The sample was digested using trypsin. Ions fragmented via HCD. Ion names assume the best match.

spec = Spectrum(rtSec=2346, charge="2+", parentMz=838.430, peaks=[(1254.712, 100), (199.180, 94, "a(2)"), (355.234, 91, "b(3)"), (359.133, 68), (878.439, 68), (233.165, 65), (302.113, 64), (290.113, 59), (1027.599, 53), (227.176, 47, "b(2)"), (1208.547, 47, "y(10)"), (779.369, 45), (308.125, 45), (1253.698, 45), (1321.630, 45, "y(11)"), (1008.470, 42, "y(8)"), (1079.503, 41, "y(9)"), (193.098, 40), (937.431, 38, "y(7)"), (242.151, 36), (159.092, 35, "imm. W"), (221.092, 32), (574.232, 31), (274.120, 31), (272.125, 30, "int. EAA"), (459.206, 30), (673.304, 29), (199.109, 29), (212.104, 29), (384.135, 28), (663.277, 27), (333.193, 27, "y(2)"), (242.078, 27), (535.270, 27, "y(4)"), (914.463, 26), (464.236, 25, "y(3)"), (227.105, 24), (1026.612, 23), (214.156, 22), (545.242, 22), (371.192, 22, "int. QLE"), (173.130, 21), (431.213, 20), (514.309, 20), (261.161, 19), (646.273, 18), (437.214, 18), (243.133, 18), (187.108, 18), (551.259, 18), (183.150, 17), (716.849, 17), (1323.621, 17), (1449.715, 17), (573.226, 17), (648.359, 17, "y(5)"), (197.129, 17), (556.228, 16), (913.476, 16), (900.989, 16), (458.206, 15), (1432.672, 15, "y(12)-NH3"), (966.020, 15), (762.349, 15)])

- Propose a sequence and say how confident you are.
  IIQLEAAC(+57.02)ELAMWK
Probability correct: 0.99

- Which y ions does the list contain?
  y2, y3, y4, y5, y7, y8, y9, y10 and y11.

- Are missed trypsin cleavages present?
  The peptide contains none.

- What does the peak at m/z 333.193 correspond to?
  Assignment for m/z 333.193: y(2), i.e. the last 2 residues (WK), charge 1+.